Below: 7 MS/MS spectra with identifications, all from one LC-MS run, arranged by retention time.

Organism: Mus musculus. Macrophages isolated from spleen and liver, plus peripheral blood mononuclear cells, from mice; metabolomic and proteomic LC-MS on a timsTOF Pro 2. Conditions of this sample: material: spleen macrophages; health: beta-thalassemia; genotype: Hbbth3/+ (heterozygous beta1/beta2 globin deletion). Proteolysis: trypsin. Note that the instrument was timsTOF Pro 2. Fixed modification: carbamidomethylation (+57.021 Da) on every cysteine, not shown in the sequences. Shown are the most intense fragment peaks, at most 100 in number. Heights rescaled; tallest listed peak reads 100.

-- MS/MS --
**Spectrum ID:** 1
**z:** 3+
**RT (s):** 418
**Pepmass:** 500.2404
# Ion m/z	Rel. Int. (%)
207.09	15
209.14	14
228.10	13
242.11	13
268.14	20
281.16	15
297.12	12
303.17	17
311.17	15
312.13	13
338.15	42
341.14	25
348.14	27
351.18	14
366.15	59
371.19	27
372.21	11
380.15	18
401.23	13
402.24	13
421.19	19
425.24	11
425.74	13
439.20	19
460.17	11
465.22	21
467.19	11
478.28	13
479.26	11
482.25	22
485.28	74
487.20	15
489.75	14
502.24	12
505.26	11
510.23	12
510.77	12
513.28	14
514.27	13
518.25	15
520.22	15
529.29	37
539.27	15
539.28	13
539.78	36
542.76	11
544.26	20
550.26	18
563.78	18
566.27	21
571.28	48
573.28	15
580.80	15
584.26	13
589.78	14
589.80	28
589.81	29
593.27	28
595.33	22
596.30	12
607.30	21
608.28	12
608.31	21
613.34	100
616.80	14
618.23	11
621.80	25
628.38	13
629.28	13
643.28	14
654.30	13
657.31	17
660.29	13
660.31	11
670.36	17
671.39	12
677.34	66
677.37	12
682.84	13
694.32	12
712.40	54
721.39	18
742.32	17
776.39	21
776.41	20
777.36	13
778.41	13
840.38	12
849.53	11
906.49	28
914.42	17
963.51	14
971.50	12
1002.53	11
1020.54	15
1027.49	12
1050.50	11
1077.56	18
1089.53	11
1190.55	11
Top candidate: ANATGGGGHVQM[Oxidation]VQR (secure, 99%)
Mods: oxidation on M12; Theoretical neutral mass: 1497.7107 Da; Precursor error: -7.5 ppm; Bonds covered: 9 of 14; Observed mass: 1497.699 Da
Fragment annotation: y2 = 303.17, y3 = 402.24, y5 = 677.34, y6 = 776.41, y9 = 1027.49, y9(2+) = 514.27, y10(2+) = 542.76, y11(2+) = 571.28, y12(2+) = 621.80, y13(2+) = 657.31, y4-64 = 485.28, y5-64 = 613.34, y5-17 = 660.31, y6-64 = 712.40, y8-64 = 906.49, y9-64 = 963.51, y9-64(2+) = 482.25, y10-64(2+) = 510.77, y11-64(2+) = 539.28, y12-64(2+) = 589.80, b4-17 = 341.14, b13-18(2+) = 589.78, b14-17(2+) = 654.30

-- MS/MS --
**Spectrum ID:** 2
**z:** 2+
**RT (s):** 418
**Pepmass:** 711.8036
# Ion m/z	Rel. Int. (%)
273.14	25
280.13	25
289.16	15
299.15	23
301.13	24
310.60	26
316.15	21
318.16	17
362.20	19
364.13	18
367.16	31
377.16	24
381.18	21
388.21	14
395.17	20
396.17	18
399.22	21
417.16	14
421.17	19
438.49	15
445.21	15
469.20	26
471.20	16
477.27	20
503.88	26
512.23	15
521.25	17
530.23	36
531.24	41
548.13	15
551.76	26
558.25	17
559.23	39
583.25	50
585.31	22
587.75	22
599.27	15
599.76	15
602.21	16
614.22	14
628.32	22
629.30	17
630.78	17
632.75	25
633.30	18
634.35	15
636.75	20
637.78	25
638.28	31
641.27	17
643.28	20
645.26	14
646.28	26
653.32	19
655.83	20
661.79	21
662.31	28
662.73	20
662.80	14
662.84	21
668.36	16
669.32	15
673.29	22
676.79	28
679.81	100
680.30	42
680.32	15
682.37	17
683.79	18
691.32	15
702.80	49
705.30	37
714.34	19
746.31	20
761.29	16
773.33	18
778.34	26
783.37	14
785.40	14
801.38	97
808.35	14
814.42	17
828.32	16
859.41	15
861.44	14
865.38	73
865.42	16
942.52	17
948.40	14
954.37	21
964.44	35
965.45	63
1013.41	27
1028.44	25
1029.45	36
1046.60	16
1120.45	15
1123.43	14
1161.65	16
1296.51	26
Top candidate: AADHYSEQM[Oxidation]AQR (probable, 90%)
Mods: oxidation on M9; Theoretical neutral mass: 1421.5994 Da; Precursor error: -4.7 ppm; Bonds covered: 6 of 11; Observed mass: 1421.593 Da
Fragment annotation: y4 = 521.25, y6 = 778.34, y7 = 865.38, y8 = 1028.44, y9(2+) = 583.25, b4 = 395.17, b6 = 645.26, b10 = 1120.45, y5-64 = 585.31, y7-64 = 801.38, b4-18 = 377.16, parent-64(2+) = 679.81, parent-18(2+) = 702.80

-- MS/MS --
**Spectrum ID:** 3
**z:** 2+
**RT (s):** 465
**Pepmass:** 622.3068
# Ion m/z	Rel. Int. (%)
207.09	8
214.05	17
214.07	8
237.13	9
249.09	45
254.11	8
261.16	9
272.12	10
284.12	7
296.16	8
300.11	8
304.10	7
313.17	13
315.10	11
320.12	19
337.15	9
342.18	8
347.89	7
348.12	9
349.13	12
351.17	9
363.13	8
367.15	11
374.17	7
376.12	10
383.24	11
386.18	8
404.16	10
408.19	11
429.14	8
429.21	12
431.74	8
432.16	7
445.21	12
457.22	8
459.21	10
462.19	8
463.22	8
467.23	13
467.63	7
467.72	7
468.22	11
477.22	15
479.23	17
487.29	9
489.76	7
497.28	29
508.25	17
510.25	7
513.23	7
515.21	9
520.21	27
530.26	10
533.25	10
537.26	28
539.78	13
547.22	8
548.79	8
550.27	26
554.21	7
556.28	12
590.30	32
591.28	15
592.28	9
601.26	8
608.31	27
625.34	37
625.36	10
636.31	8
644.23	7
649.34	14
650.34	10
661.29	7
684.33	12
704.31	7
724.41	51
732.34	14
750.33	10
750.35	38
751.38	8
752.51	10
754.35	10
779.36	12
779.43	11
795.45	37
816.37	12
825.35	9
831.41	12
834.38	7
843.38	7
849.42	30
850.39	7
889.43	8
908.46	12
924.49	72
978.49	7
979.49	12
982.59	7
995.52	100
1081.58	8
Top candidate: TM[Oxidation]AEAVQNHVK (secure, 99%)
Mods: oxidation on M2; Theoretical neutral mass: 1242.6027 Da; Precursor error: -2.9 ppm; Bonds covered: 7 of 10; Observed mass: 1242.599 Da
Fragment annotation: y3 = 383.24, y4 = 497.28, y5 = 625.34, y5(2+) = 313.17, y6 = 724.41, y7 = 795.45, y8 = 924.49, y9 = 995.52, b2 = 249.09, b3 = 320.12, b5 = 520.21, y5-17 = 608.31, y9-17 = 978.49, y9-17(2+) = 489.76, b6-18 = 601.26, b8-18 = 843.38, internal-AEA-18 = 254.11, internal-AEA = 272.12, internal-VQN = 342.18, internal-M[Oxidation]AE = 348.12, internal-VQNH = 479.23

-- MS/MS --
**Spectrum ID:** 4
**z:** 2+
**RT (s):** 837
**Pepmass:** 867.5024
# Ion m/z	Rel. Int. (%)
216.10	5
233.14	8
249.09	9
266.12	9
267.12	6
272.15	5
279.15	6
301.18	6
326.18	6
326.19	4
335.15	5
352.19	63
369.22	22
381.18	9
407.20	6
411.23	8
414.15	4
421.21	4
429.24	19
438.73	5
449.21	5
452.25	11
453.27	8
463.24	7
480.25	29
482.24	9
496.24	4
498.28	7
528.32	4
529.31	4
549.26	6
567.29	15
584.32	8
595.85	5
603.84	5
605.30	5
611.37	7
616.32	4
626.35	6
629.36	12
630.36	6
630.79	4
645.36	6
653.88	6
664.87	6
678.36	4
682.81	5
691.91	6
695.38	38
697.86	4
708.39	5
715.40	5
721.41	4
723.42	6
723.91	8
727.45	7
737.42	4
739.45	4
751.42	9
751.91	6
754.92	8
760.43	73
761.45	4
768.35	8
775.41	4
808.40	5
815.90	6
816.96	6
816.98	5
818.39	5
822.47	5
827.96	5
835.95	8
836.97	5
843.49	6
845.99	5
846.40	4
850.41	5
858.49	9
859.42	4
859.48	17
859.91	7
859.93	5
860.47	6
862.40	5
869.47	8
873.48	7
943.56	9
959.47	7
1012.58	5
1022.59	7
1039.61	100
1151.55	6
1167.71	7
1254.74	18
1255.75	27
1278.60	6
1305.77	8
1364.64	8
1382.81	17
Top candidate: TLHQSKPVTITVQGPK (secure, 99%)
Mods: none; Theoretical neutral mass: 1732.9836 Da; Precursor error: +3.8 ppm; Bonds covered: 11 of 15; Observed mass: 1732.990 Da
Fragment annotation: y3 = 301.18, y4 = 429.24, y5 = 528.32, y6 = 629.36, y8 = 843.49, y10 = 1039.61, y11 = 1167.71, y12 = 1254.74, y13 = 1382.81, y13(2+) = 691.91, y14(2+) = 760.43, y15(2+) = 816.98, b3 = 352.19, b4 = 480.25, b5 = 567.29, b6 = 695.38, b11(2+) = 603.84, b12 = 1305.77, y4-18 = 411.23, y10-17 = 1022.59, y14-18(2+) = 751.42, y14-17(2+) = 751.91, b6-17 = 678.36, b7-17 = 775.41, b8-18 = 873.48, b13-18(2+) = 708.39, b14-17(2+) = 737.42, parent-18(2+) = 858.49, internal-HQ = 266.12, y12 M+1 = 1255.75

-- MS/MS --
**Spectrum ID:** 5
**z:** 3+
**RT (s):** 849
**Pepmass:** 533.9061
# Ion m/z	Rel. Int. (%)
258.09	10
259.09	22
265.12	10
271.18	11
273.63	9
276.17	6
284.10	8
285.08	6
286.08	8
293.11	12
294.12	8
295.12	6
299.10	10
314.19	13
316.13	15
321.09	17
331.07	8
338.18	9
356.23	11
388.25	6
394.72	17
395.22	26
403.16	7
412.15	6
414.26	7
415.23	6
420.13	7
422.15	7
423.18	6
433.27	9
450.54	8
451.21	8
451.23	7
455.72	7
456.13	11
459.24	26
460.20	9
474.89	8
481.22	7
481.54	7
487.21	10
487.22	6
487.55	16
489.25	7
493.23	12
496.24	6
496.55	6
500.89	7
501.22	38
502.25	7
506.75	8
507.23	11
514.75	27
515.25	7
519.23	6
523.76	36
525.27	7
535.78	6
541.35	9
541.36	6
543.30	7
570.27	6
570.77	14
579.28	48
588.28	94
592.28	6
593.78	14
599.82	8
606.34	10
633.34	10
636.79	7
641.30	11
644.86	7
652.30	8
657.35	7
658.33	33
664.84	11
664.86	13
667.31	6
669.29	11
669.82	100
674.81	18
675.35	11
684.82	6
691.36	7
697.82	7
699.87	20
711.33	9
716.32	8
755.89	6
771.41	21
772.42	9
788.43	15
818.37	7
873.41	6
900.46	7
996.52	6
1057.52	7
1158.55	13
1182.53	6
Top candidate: NM[Oxidation]YEEEINETRR (secure, 99%)
Mods: oxidation on M2; Theoretical neutral mass: 1598.6995 Da; Precursor error: -1.9 ppm; Bonds covered: 6 of 11; Observed mass: 1598.696 Da
Fragment annotation: y5 = 675.35, y5(2+) = 338.18, y6 = 788.43, y6(2+) = 394.72, y7(2+) = 459.24, y8(2+) = 523.76, y9(2+) = 588.28, y10(2+) = 669.82, y2-17 = 314.19, y3-18 = 414.26, y3-17 = 415.23, y4-18 = 543.30, y5-18 = 657.35, y5-17 = 658.33, y6-17 = 771.41, y7-17 = 900.46, y8-18(2+) = 514.75, y8-17(2+) = 515.25, y9-17 = 1158.55, y9-18(2+) = 579.28, internal-YEE = 422.15

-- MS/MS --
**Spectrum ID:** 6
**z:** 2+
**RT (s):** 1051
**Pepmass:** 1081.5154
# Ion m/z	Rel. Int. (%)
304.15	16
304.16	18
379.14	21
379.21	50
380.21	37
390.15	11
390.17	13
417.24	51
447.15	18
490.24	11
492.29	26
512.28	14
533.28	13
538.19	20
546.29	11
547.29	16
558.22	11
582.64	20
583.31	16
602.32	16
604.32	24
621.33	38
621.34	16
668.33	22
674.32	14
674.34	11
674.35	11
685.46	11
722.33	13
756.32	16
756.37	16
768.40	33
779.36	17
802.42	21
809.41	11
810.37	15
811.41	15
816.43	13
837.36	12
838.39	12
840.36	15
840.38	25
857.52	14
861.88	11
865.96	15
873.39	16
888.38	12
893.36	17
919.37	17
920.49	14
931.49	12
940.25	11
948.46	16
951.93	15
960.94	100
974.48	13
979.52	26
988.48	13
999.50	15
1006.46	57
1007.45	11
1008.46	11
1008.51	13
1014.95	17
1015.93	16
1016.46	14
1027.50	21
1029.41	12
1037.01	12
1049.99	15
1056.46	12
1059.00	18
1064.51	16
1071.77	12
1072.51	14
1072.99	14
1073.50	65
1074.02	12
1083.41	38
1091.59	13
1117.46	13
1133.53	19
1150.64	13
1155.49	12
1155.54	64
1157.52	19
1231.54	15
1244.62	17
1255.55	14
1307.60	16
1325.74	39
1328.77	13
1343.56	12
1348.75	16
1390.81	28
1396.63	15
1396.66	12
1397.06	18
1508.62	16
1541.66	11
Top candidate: IQHLEFSCSEKEQEIER (secure, 99%)
Mods: only the fixed ones; Theoretical neutral mass: 2161.0110 Da; Precursor error: +2.4 ppm; Bonds covered: 11 of 16; Observed mass: 2161.016 Da
Fragment annotation: y2 = 304.16, y3 = 417.24, y4 = 546.29, y5 = 674.34, y7 = 931.49, y10 = 1307.60, y12 = 1541.66, y15(2+) = 960.94, b3 = 379.21, b4 = 492.29, b5 = 621.34, b6 = 768.40, b10 = 1231.54, b14(2+) = 873.39, y15-18(2+) = 951.93, y16-17(2+) = 1016.46, parent-18(2+) = 1072.51, parent-17(2+) = 1072.99

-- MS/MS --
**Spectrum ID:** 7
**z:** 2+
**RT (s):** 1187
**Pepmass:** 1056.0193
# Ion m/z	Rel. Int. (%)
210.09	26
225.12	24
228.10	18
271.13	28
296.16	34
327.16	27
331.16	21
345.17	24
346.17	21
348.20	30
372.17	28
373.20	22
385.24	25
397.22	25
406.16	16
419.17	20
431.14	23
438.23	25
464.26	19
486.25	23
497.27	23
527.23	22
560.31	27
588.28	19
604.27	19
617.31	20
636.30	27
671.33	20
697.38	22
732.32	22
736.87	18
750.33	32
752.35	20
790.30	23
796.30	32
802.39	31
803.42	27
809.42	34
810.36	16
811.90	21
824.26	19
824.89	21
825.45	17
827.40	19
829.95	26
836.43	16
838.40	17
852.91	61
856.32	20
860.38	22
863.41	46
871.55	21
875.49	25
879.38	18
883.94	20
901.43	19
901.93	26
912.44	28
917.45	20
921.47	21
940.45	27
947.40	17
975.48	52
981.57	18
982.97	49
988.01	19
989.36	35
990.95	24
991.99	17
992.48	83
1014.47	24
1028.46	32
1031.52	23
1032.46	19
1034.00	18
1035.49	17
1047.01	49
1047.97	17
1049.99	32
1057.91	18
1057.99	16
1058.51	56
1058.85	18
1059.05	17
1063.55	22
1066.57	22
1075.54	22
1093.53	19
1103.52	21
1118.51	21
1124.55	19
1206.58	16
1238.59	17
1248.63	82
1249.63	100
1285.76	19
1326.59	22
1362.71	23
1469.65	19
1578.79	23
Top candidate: GSTVFEELPNKAERDQYK (probable, 90%)
Mods: none; Theoretical neutral mass: 2110.0331 Da; Precursor error: -4.3 ppm; Bonds covered: 7 of 17; Observed mass: 2110.024 Da
Fragment annotation: y3 = 438.23, y6 = 838.40, y10 = 1248.63, y14(2+) = 883.94, b4 = 345.17, b7 = 750.33, b8 = 863.41, b16(2+) = 901.43, b17(2+) = 982.97, y12-18(2+) = 736.87, y16-17(2+) = 975.48, b3-18 = 228.10, b4-18 = 327.16, b7-18 = 732.32, parent-18(2+) = 1047.01, b16(2+) M+1 = 901.93, y10 M+1 = 1249.63